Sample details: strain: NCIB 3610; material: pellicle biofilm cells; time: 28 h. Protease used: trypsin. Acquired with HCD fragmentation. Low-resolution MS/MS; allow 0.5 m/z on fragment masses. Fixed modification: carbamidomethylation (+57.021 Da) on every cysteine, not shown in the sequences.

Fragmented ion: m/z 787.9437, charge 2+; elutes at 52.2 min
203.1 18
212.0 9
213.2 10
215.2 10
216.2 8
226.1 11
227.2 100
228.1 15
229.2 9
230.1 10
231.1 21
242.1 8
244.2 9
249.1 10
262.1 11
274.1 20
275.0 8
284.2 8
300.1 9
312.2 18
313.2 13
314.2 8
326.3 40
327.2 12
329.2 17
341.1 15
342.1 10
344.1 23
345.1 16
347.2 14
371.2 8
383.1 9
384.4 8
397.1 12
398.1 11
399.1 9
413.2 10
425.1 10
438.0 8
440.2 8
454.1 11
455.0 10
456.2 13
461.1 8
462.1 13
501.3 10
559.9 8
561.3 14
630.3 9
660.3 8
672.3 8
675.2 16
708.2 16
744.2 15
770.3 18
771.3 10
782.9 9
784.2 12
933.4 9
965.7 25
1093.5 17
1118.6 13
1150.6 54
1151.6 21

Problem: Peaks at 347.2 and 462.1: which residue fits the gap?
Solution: A residue mass of 115.0, that of aspartate (D), matches the observed gap of 114.9.

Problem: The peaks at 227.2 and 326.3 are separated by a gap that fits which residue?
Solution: Subtraction gives 99.1, which matches the residue mass of valine (V) (99.1).

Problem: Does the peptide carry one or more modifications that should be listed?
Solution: No modifications to list.

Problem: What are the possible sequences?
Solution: LLVVGGAGSLFVDEAK
Confidence in the match: 99%

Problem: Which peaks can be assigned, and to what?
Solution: b2 (227.2), b3 (326.3), y3-H2O (329.2), y3 (347.2), y4 (462.1), y5 (561.3), y11 (1093.5), y12 (1150.6), y12 13C (1151.6)

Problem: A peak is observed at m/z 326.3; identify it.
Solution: m/z 326.3 represents b3, namely the first 3 residues (LLV), charge 1+.

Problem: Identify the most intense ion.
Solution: The peak at m/z 227.2 comes from b2, that is, the first 2 residues (LL), charge 1+.